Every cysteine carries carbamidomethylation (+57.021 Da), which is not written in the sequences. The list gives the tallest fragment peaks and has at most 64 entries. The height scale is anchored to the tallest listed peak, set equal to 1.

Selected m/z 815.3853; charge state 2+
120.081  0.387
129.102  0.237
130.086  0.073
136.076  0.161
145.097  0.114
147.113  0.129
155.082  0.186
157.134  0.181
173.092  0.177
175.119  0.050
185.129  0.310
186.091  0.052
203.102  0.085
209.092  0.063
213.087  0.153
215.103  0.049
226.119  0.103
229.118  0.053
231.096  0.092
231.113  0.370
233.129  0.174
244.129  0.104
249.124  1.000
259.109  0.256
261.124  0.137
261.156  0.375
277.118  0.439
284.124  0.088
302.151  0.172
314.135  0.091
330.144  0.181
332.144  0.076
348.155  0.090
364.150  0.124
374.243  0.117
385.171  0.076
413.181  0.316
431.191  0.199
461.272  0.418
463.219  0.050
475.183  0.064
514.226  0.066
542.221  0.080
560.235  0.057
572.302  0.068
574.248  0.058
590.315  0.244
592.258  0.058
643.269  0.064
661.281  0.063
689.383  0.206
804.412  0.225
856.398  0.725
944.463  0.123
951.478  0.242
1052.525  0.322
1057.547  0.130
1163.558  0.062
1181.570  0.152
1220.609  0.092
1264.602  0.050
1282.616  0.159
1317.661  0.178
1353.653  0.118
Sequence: EFATETFDVESLNK
Probability: 99%
Mods: none | Molecular formula: C72H108N16O27 | Calculated mass: 1628.7570 Da | Precursor error: -0.6 ppm | Explained intensity: 65% | Bond coverage: 12 of 13 | Neutral mass: 1628.756 Da | Order not fixed by the main ion series: E1-F2
Identified fragments: a2 = 249.12; b2 = 277.12; y4 = 461.27; Imm-F = 120.08; y2 = 261.16; y9 = 1052.53; b2-H2O = 259.11; y5 = 590.32; y8 = 951.48; y1-H2O = 129.10; y7 = 804.41; y6 = 689.38; b4-H2O = 431.19; int AT-H2O = 155.08; b3-H2O = 330.14; int AT = 173.09; y11 = 1282.62; int TE-H2O = 213.09; y10 = 1181.57; y1 = 147.11; int TFD = 364.15; y12 = 1353.65; y3 = 374.24; int AT-CO = 145.10; y2-NH3 = 244.13; int TE = 231.10; int TET-H2O = 314.14; b3 = 348.16; int TE-CO = 203.10; int TET = 332.14; y1-NH3 = 130.09; y5-H2O = 572.30; b6-H2O = 661.28; y10-H2O = 1163.56; b5-H2O = 560.24; int VE = 229.12; y11-H2O = 1264.60; int TFDV = 463.22; int DV = 215.10

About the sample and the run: Organisms in this study: Spodoptera frugiperda and Trichoplusia ni. The sample: strain: Sf21; material: cells; extract: tryptic peptides, high pH reversed-phase prefractionated; method: MaxQuant Andromeda peak list, HCD FTMS. The sample was digested using trypsin. These are deconvoluted peaks, so an ion of higher charge, the precursor included, can appear at its 1+ m/z.